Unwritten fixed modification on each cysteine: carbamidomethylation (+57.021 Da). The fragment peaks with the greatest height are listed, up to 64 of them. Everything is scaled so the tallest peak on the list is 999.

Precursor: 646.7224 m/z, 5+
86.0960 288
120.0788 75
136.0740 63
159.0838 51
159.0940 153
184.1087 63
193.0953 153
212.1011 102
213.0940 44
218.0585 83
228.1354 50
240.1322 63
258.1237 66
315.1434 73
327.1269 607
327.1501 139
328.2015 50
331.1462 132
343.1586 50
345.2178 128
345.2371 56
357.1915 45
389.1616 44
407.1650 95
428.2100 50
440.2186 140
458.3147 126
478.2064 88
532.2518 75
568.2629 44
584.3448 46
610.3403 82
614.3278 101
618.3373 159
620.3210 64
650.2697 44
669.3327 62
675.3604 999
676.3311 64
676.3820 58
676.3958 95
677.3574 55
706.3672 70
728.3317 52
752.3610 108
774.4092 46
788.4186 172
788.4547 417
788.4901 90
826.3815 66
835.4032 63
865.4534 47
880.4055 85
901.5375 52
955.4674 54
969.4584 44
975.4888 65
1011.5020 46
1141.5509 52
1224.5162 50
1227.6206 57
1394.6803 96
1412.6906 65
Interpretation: GYWAGLDASAQTTSHELTIPNDLIGCIIGR (good, 90%)
Chemical formula: C141H221N39O46S; Calculated mass: 3228.5874 Da; Share of listed intensity explained: 58%; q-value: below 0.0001
Assignments:
immonium L/I 86.0960
immonium Y 136.0740
immonium W 159.0940
internal-PN-CO 184.1087
a2 193.0953
internal-PN 212.1011
internal-GC 218.0585
internal-WA 258.1237
internal-WAG 315.1434
internal-PND 327.1269
y3-NH3 328.2015
internal-NDL 343.1586
y3 345.2178
b3-H2O 389.1616
b3 407.1650
y4 458.3147
b4 478.2064
y11++ 614.3278
y5 618.3373
y6 675.3604
y7 788.4547
y8 901.5375

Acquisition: The sample was taken from Homo sapiens. Proteolysis: trypsin. Acquisition was done on TripleTOF 5600.